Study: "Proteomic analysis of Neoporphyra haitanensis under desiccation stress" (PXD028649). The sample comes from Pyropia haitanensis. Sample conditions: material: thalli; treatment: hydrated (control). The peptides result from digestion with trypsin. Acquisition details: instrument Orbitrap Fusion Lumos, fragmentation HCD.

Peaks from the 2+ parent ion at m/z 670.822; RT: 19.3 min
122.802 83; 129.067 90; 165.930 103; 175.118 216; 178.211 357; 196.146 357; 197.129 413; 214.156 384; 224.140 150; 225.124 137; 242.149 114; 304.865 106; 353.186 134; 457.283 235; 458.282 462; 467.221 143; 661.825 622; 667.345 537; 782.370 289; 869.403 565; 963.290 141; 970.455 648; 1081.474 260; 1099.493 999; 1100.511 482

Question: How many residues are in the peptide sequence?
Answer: A total of 11 residues.

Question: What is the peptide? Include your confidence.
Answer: QIETSDSLYER (confidence 0.99)

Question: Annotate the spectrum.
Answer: {"175.118": "y1", "214.156": "a2", "224.140": "b2-H2O", "225.124": "b2-NH3", "242.149": "b2", "353.186": "b3-H2O", "467.221": "y3", "661.825": "p-H2O++", "667.345": "y5", "782.370": "y6", "869.403": "y7", "970.455": "y8", "1081.474": "y9-H2O", "1099.493": "y9"}

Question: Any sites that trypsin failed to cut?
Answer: None were missed.

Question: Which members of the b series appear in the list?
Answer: b2.

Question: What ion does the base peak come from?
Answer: Assignment for m/z 1099.493: y9, i.e. the last 9 residues (ETSDSLYER), charge 1+.

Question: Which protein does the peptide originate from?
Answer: Chaperonin GroEL, chloroplastic (groEL, Q1XDD8, Pyropia yezoensis), residues 351 to 361; it is shared, with other genes numbering 1.